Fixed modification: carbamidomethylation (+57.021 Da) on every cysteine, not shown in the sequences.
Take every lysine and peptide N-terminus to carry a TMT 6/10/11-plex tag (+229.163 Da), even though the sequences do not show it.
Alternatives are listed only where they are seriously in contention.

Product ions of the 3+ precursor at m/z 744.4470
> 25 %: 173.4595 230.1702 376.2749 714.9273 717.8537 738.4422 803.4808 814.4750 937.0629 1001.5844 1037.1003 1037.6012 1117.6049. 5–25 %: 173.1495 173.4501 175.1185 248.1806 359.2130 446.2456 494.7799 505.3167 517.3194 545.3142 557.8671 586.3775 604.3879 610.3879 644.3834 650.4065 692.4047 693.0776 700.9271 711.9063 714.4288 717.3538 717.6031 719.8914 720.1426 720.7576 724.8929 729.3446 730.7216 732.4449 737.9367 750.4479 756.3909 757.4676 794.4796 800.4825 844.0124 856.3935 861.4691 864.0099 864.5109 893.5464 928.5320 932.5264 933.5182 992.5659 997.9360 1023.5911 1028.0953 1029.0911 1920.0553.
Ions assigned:
- y1, 376.2749
- y2, 505.3167
- y3, 604.3879
- y4, 732.4449
- y5, 803.4808
- y6, 932.5264
- y8, 1117.6049
- y9^2, 737.9367
- y10^2, 794.4796
- y11^2, 844.0124
- y12^2, 893.5464
- y13^2, 937.0629
- b1, 359.2130
- b2, 446.2456
- b3, 545.3142
- b4, 644.3834
- b5, 757.4676
- b6^2, 557.8671
- b7^2, 586.3775
- b8^2, 650.4065
- b9^2, 714.9273
- b10^2, 750.4479
- b11^2, 814.4750
- b12^2, 864.0099
- b13^2, 928.5320
- y4-18, 714.4288
- a3, 517.3194
- prec-18^3, 738.4422
- cleaved tag, 230.1702
- b12^2+i, 864.5109
Peptide matches:
  ESVVLKGQEAQVEK	very strong
Elemental formula: C90[13C]12H174N21[15N]3O30
Theoretical neutral mass: 2230.3141 Da
Precursor mass error: +2.3 ppm
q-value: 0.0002
Protein: Testis-expressed basic protein 1 (TSBP1, Q5SRN2)
Neutral mass: 2230.319 Da

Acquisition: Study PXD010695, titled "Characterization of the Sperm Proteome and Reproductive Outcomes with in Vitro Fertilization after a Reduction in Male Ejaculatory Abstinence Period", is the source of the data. The sample originates from Homo sapiens. Recorded for this sample: material: sperm from semen; clinical group: normal. The protein sample was treated with trypsin for digestion. Spectra from Orbitrap Fusion, fragmentation method HCD.